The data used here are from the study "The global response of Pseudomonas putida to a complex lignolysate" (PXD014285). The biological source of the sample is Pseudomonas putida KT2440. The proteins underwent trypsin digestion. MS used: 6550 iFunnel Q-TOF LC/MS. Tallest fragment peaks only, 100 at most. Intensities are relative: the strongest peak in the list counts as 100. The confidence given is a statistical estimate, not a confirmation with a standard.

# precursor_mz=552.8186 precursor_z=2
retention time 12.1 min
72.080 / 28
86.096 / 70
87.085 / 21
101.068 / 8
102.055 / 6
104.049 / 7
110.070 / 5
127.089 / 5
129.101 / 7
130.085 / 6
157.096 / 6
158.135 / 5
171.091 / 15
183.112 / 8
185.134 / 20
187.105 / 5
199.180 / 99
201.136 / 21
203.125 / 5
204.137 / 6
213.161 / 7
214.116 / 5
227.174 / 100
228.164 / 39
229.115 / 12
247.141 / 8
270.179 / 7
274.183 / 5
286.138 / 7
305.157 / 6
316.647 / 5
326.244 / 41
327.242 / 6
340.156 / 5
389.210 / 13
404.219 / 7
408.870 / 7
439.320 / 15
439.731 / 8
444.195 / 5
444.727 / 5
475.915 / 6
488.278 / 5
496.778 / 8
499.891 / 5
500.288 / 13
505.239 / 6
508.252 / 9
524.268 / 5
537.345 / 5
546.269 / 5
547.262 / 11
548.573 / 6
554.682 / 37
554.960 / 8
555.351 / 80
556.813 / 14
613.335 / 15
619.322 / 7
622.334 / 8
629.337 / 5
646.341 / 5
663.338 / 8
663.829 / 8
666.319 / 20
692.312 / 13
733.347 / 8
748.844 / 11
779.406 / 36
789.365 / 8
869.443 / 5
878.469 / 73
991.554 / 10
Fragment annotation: 204.137 [y2]; 389.210 [y4]; 666.319 [y6]; 779.406 [y7]; 878.469 [y8]; 991.554 [y9]; 227.174 [b2]; 326.244 [b3]; 439.320 [b4]; 129.101 [y1-H2O]; 130.085 [y1-NH3]; 187.105 [y2-NH3]; 199.180 [a2]; 213.161 [internal IV]; 72.080 [immonium V]; 86.096 [immonium L/I]
Potential peptides:
1. LIVLNYQGGK	0.99
Mods: none
Chemical formula: C51H85N13O14
Calculated monoisotopic mass: 1103.6339 Da
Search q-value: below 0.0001
Source protein: Probable cytosol aminopeptidase (pepA, Q88P73)
Taxon: Pseudomonas putida
Precursor neutral mass: 1103.623 Da
Order not shown by the fragments: N5-Y6, Q7-G8, G9-K10